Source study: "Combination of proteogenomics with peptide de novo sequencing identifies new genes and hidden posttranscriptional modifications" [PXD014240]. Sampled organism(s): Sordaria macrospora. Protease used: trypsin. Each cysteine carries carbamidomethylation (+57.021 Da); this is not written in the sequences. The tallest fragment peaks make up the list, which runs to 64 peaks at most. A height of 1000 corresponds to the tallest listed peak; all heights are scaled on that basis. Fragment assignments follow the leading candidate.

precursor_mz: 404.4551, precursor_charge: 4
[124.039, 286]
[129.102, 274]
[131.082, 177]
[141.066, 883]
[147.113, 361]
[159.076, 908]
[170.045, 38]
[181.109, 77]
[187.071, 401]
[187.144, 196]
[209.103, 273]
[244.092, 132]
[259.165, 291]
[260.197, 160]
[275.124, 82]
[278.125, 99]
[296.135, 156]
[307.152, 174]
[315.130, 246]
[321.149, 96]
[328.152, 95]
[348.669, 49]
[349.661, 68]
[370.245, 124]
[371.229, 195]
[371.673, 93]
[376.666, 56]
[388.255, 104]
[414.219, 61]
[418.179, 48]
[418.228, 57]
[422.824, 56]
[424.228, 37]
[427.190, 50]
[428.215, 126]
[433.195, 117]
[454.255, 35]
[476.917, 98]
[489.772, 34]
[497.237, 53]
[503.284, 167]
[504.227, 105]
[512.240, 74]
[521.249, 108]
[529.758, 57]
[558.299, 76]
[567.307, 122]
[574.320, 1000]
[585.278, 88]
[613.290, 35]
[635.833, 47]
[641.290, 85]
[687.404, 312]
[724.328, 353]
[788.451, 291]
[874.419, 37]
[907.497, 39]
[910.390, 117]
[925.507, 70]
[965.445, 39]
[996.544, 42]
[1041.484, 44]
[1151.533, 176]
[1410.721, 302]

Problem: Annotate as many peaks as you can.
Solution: 147.113 is y1, 260.197 is y2, 388.255 is y3, 503.284 is y4, 574.320 is y5, 687.404 is y6, 788.451 is y7, 925.507 is y8, 996.544 is y9, 567.307 is y10^2+, 635.833 is y11^2+, 424.228 is y11^3+, 476.917 is y13^3+, 187.071 is b2, 1041.484 is b10, 521.249 is b10^2+, 129.102 is y1-18, 370.245 is y3-18, 371.229 is y3-17, 907.497 is y8-18, 454.255 is y8-18^2+, 489.772 is y9-18^2+, 558.299 is y10-18^2+, 1410.721 is y13-18, 910.390 is b9-18, 512.240 is b10-18^2+, 159.076 is a2, 181.109 is internal-AH-28, 209.103 is internal-AH, 244.092 is internal-DQ, 275.124 is internal-HH, 278.125 is internal-SAH-18, 296.135 is internal-SAH, 315.130 is internal-ADQ, 428.215 is internal-IADQ, 433.195 is internal-SAHH

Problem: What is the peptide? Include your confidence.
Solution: GESAHHAHTIADQIK 99%